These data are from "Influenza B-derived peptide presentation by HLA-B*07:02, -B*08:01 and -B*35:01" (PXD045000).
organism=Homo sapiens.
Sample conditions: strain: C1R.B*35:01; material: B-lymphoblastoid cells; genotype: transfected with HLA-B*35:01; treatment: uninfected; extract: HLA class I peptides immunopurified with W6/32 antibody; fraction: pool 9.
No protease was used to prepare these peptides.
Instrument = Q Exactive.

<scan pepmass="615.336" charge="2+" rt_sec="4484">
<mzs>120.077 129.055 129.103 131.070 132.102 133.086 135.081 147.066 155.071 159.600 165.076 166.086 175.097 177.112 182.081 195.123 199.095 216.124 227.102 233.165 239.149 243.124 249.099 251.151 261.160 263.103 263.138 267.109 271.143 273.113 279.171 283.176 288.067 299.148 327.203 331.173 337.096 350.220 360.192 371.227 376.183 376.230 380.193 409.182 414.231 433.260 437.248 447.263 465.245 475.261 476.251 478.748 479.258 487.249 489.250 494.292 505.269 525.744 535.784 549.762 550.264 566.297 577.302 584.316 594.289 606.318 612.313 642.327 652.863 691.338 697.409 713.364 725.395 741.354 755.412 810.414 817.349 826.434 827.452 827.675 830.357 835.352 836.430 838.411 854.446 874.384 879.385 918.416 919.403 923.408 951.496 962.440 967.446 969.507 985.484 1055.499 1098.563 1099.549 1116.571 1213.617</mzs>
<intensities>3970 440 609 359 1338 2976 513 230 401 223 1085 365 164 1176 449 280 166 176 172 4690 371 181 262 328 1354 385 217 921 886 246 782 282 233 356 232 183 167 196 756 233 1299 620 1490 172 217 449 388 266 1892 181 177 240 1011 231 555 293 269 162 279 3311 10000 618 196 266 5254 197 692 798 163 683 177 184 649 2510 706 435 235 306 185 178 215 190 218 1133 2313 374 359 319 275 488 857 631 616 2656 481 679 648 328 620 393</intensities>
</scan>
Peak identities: 233.165 [a2], 969.507 [y8], 854.446 [b7], 465.245 [int DVLH], 380.193 [int LHE], 261.160 [b2], 132.102 [y1], 376.183 [b3], 951.496 [b8], 642.327 [y5], 279.171 [y2], 755.412 [y6], 725.395 [b6], 1098.563 [b9], 376.230 [y3], 1116.571 [y9], 505.269 [y4], 447.263 [a4], 487.249 [y4-H2O], 836.430 [b7-H2O], 606.318 [parent-H2O++], 350.220 [int VLH], 475.261 [b4], 476.251 [b8++], 697.409 [a6]
Best match: LFDVLHEPFL (99%)
Mods: none; Chemical formula: C61H88N12O15; Matched intensity: 31%; Source protein: DNA excision repair protein ERCC-1 (ERCC1, P07992); Order taken from the database: none